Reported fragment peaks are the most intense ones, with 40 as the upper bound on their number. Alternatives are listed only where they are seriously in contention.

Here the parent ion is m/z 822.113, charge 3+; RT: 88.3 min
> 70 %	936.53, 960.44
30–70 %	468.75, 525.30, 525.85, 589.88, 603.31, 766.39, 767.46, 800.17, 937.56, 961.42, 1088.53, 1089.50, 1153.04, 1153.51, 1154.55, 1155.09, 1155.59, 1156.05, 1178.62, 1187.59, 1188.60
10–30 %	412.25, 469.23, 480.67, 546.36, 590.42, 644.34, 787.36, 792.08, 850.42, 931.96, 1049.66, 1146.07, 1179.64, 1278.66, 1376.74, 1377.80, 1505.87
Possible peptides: {"(+304.21)-GLAGYGILEVVQHGYTGGNVR": "99%"}
Molecular formula: C104[13C]7H175N29[15N]2O32
Calculated monoisotopic mass: 2463.3195 Da
Backbone bonds with an ion: 9 of 20
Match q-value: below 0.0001
Protein match: Lipoprotein (KY5_5203c, A0A291QET4)
Residues: 76-96
Organism: Streptomyces formicae
Marked peaks:
960.44	y9
936.53	b7
1088.53	y10
766.39	y7 or b5
961.42	y9 13C
603.31	y6
937.56	b7 13C
1187.59	y11
1178.62	b9
1179.64	b9 13C
931.96	y17 2+ or b15 2+
480.67	y9 2+
1146.07	b20 2+
546.36	b3
412.25	y8 2+ or b6 2+
850.42	y16 2+ or b14 2+
1049.66	b8
1376.74	b11

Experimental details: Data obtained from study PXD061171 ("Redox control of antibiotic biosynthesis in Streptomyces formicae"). Biological source: Streptomyces formicae. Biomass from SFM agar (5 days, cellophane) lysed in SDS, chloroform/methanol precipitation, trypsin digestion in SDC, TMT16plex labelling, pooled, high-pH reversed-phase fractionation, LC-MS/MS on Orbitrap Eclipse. Enzyme used for proteolysis: trypsin. How were the spectra acquired? On Orbitrap Eclipse, using CID. Fragment tolerance: 0.5 m/z.